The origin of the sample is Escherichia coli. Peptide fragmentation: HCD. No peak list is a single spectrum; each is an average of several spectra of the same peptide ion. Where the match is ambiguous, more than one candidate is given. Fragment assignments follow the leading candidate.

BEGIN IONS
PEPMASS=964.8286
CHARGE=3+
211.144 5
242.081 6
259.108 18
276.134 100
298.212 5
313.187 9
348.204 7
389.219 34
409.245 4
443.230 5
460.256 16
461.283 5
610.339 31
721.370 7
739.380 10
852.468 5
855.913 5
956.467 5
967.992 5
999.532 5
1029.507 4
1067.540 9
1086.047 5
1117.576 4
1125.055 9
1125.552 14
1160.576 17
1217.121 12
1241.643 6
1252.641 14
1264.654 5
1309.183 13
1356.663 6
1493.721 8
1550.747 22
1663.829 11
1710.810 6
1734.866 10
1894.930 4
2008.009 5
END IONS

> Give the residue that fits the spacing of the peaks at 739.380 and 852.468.
The gap is 113.088, which matches leucine or isoleucine (L/I), residue mass 113.084.

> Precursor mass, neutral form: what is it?
Mass (neutral) 2891.464 Da, computed as (m/z − 1.00728) × 3.

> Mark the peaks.
ion	m/z
y5	610.339
y6 +E	739.380
y7 +I	852.468
y8 +F	999.532
y10 +NQ	1241.643
y11 +D	1356.663
y12 +H	1493.721
y13 +G	1550.747
y14 +L	1663.829
y15 +A	1734.866
y17^2 +SL	967.992
y19^2 +AQ	1067.540
y20^2 +D	1125.055
y21^2 +A	1160.576
y22^2 +L	1217.121
y23^2 +A	1252.641
y24^2 +L	1309.183
b2 +FQ	276.134
b3 +L	389.219
b4 +A	460.256
y6-H2O	721.370
b2-NH3	259.108
b4-NH3	443.230
internal PL	211.144
internal LAL	298.212
internal QLA	313.187
internal PLH	348.204
internal PLHL	461.283
y20^2 M+1	1125.552

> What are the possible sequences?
{"FQLALADAQSLALGHDNQFIEPLHLM": 0.99}

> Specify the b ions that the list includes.
b2, b3 and b4.

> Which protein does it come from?
Chaperone protein ClpB (clpB, P63284), residues 10 to 35.